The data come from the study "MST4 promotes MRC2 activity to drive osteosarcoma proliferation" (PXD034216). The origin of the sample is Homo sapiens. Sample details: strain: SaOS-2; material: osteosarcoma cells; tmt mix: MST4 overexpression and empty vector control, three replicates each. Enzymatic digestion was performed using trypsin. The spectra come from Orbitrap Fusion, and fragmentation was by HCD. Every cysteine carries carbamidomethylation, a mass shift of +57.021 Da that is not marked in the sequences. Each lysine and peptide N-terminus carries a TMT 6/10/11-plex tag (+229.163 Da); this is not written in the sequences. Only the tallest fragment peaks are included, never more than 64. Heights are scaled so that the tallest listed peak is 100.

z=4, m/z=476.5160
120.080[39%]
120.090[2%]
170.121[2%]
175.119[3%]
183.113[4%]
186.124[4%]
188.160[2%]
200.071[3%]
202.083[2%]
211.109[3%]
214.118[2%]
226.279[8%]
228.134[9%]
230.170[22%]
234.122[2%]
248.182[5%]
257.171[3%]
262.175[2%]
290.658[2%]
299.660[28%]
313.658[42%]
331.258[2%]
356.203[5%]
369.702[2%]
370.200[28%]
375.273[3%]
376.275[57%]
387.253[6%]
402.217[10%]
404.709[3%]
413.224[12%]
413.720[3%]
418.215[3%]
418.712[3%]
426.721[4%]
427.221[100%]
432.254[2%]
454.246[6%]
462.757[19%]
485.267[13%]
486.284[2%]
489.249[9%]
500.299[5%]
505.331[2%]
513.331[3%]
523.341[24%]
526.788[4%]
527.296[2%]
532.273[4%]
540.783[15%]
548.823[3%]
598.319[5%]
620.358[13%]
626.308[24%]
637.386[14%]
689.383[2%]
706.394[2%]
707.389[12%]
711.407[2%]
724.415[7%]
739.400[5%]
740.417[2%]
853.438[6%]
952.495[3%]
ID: GDSHLNVQVSNFK
P(correct): 0.99
Modifications: only the fixed ones; Monoisotopic mass: 1902.0365 Da; Cleavages seen: 11 of 12; Source protein: Protein LYRIC (MTDH, Q86UE4); Residues: 249-261; Observed mass: 1902.035 Da
Peak annotations: 427.221 [b6 2+] | 376.275 [y1] | 313.658 [b4 2+] | 120.080 [imm. F] | 370.200 [b5 2+] | 626.308 [b4] | 523.341 [y2] | 230.170 [tag ion] | 540.783 [b8 2+] | 637.386 [y3] | 620.358 [y3-NH3] | 707.389 [y4-NH3] | 402.217 [b2] | 228.134 [int. LN] | 489.249 [b3] | 724.415 [y4] | 853.438 [b6] | 186.124 [int. NV-CO] | 532.273 [b8-NH3 2+] | 418.215 [b6-H2O 2+] | 418.712 [b6-NH3 2+] | 952.495 [b7] | 202.083 [int. SN] | 262.175 [y2 2+] | 505.331 [y2-H2O] | 214.118 [int. NV]